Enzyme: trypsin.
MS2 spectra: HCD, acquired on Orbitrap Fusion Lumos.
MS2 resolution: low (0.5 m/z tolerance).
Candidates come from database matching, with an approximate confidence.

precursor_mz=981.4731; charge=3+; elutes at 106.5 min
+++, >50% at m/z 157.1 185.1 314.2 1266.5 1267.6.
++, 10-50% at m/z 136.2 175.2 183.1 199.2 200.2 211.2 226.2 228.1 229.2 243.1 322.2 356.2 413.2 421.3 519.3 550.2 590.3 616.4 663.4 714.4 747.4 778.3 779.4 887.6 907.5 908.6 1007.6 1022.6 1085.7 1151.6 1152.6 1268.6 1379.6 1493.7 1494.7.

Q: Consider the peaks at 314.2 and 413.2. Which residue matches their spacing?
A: The difference is 99.0, which corresponds to valine (V), residue mass 99.1.

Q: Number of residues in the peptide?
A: Length: 25 residues.

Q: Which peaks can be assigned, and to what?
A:
Imm-Y 136.2
a2 or y1-18 157.1
y1 175.2
b2 185.1
y3^2+ 211.2
b3 314.2
y2 322.2
b4 413.2
y3 421.3
y4 550.2
y5 663.4
b7-18 714.4
y12^2+ 747.4
y6 778.3
b16-18^2+ 887.6
y7 907.5
y7 M+1 908.6
y8 1022.6
y9 1151.6
y10 1266.5
y10 M+1 1267.6
y11 1379.6
y12 1493.7

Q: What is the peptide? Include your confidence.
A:
  ALEVFTAAYQNIQNIDEDEDLEVFR | 0.99

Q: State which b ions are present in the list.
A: b2, b3 and b4.

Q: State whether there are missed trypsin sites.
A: Zero.

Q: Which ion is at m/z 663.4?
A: The peak at m/z 663.4 belongs to y5, i.e. the last 5 residues (LEVFR), charge 1+.